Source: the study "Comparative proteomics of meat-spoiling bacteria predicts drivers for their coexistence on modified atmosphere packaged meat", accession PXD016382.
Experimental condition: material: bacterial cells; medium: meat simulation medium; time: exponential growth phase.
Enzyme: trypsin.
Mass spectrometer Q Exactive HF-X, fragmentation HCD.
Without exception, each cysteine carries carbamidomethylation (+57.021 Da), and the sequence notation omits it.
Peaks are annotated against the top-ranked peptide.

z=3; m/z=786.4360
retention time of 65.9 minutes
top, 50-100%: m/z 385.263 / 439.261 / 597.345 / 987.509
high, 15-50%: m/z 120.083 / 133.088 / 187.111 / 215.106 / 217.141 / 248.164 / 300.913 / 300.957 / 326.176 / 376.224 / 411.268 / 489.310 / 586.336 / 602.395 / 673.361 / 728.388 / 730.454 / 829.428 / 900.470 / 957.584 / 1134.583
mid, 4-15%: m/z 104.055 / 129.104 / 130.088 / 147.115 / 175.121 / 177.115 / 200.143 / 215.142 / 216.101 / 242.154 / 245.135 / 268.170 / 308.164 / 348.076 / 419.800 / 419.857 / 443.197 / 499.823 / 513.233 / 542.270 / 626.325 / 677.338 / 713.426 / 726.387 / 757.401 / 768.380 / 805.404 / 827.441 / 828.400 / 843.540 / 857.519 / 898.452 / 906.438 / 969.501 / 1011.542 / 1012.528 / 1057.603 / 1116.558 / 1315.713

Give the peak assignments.
129.104 → y1-H2O
130.088 → y1-NH3
147.115 → y1
187.111 → a2
215.106 → b2
248.164 → y2
376.224 → y3
489.310 → y4
513.233 → b5-H2O
602.395 → y5
626.325 → b6-H2O
713.426 → y6-NH3
730.454 → y6
843.540 → y7
957.584 → y8
1315.713 → y11

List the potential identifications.
DVSQTILTALDNENIQILQTK, 0.99

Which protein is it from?
Aspartokinase (CNY62_12435, A0A1D2LWU8, Brochothrix thermosphacta), residues 354 to 374; the same sequence is also encoded elsewhere (other genes: 1).